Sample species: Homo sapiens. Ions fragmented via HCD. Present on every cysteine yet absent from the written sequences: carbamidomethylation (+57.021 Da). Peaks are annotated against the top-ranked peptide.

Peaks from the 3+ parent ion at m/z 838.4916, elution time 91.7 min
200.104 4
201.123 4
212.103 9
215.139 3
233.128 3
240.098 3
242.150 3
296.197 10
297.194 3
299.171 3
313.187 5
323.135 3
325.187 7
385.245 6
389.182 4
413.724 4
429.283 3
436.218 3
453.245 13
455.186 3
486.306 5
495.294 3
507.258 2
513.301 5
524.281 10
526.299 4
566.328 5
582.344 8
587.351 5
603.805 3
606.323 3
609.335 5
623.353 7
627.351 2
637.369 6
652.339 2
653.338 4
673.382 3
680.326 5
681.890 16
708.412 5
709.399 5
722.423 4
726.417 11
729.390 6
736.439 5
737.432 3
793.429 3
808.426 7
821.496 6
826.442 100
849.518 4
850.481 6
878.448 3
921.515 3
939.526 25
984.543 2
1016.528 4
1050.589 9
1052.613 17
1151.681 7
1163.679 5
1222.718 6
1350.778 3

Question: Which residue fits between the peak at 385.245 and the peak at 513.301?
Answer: The interval measures 128.056 and matches glutamine (Q), residue mass 128.059.

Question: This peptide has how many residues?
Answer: It has 24 residues.

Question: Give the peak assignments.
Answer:
729.390: y6+
826.442: y7+
413.724: y7++
939.526: y8+
1052.613: y9+
1151.681: y10+
1222.718: y11+
1350.778: y12+
201.123: b2+
385.245: b4+
513.301: b5+
627.351: b7+
726.417: b8+
1050.589: b11+
1163.679: b12+
455.186: y4-H2O+
808.426: y7-H2O+
921.515: y8-H2O+
296.197: b3-H2O+
495.294: b5-H2O+
609.335: b7-H2O+
708.412: b8-H2O+
821.496: b9-H2O+
200.104: AQ internal
212.103: PN internal
215.139: TI internal
242.150: IQ internal
299.171: QAV internal
313.187: IAQ internal
325.187: LPN internal
453.245: PNIQ internal
524.281: PNIQA internal
623.353: PNIQAV internal

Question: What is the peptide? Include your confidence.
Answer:
#1 VTIAQGGVLPNIQAVLLPKKTESH (high, 99%)

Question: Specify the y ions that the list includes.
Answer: y6, y7, y8, y9, y10, y11 and y12.

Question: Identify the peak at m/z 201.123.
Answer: The m/z 201.123 peak is b2+, meaning the first 2 residues (VT), charge 1+.

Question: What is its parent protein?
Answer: Histone H2A type 1-A (H2AC1, Q96QV6), residues 101 to 124; number of other genes with the same peptide: 10.